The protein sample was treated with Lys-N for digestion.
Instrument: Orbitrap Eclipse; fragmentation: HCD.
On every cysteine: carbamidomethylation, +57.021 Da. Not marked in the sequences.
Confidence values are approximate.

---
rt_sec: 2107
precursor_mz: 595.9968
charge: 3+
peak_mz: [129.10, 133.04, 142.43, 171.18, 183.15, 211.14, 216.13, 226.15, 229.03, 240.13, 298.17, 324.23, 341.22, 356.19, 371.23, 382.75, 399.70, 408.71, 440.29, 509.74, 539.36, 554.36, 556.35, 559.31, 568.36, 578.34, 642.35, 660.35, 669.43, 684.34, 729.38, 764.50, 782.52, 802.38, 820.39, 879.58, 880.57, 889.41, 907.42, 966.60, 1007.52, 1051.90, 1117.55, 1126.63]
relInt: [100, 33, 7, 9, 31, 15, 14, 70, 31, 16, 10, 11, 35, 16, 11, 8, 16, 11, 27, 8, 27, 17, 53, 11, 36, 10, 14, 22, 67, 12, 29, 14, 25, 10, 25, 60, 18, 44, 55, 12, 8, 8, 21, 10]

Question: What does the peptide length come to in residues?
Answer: 16 residues in total.

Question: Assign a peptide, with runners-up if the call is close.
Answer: KELTSTCSPIISKPKP, probability 99%

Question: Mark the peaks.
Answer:
341.22 y3
556.35 y5
669.43 y6
782.52 y7
879.58 y8
440.29 y8^2
966.60 y9
1126.63 y10
371.23 b3
559.31 b5
660.35 b6
820.39 b7
907.42 b8
1117.55 b10
226.15 y2-18
764.50 y7-18
382.75 y7-18^2
240.13 b2-18
642.35 b6-18
802.38 b7-18
889.41 b8-18
183.15 internal PI-28
211.14 internal PI
216.13 internal SK
324.23 internal PII
539.36 internal PIISK
133.04 C(cam) immonium